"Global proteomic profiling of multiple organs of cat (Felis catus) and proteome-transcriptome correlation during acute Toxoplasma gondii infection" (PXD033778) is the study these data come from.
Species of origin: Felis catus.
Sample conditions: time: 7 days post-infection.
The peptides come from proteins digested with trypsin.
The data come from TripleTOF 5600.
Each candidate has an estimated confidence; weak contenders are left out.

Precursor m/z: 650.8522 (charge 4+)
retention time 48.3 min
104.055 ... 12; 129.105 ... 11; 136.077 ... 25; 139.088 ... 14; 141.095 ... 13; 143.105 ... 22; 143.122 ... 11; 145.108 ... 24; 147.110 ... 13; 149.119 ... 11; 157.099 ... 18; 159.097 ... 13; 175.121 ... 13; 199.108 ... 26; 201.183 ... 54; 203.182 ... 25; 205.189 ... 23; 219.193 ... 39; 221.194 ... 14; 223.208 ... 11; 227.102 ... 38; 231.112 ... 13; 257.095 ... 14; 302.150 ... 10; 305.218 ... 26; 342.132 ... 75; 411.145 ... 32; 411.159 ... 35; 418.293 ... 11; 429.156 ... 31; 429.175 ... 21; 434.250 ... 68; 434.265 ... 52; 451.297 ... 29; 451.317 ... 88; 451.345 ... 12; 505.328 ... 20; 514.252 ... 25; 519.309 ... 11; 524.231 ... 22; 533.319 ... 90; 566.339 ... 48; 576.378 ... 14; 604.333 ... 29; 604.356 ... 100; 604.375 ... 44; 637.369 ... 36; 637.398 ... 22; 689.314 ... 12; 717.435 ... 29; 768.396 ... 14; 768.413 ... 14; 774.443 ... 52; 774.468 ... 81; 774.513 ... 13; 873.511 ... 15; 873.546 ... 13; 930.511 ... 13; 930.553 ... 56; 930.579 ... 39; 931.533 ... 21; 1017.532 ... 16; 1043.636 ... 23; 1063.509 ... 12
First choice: (+304.21)-EVALGVGIPEDSIFTMADK(+304.21) (confidence 99%)
PTMs: an iTRAQ 8-plex tag on the N-terminus and an iTRAQ 8-plex tag on K19
Mass error: -8.9 ppm
Matched intensity: 39%
Cleavages seen: 12 of 18
Order taken from the database: P9-T15
Fragment ions: y1 = 451.317 | y2 = 566.339 | y3 = 637.369 | y4 = 768.413 | b1 = 434.250 | b2 = 533.319 | b3 = 604.356 | b4 = 717.435 | b5 = 774.468 | b6 = 873.546 | b7 = 930.553 | b8 = 1043.636 | a2 = 505.328 | PEDS internal = 429.156 | M immonium = 104.055